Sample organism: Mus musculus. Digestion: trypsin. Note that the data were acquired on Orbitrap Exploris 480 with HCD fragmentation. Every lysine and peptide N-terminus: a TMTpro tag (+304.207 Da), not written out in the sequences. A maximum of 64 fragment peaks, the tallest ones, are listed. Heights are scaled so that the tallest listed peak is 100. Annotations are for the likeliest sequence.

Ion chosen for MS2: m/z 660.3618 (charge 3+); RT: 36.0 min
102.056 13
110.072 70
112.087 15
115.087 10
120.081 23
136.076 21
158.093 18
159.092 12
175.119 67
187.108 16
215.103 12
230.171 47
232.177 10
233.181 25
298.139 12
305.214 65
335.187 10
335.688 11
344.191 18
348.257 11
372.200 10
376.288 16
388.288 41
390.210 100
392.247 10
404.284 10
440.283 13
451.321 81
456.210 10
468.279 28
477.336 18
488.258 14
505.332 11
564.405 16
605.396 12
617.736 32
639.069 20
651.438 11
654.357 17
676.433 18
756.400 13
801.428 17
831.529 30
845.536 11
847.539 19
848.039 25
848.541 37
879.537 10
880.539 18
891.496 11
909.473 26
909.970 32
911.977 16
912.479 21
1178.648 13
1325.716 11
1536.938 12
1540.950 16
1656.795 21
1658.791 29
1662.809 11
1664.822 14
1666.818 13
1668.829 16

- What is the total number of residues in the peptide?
  11 amino acid residues.

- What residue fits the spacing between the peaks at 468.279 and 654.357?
  They sit 186.078 apart, and that matches tryptophan (W) (residue mass 186.079).

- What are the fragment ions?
  390.21 [y3] | 175.12 [y1] | 305.21 [tag ion] | 468.28 [b1] | 120.08 [immonium F] | 136.08 [immonium Y] | 158.09 [y1-NH3] | 801.43 [b3] | 654.36 [b2] | 112.09 [immonium R-NH3] | 1178.65 [y8] | 440.28 [a1] | 756.40 [y10^2] | 159.09 [immonium W] | 1325.72 [y9] | 372.20 [y3-H2O]

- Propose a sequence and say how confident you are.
  YWFSKPGDQSR - 99%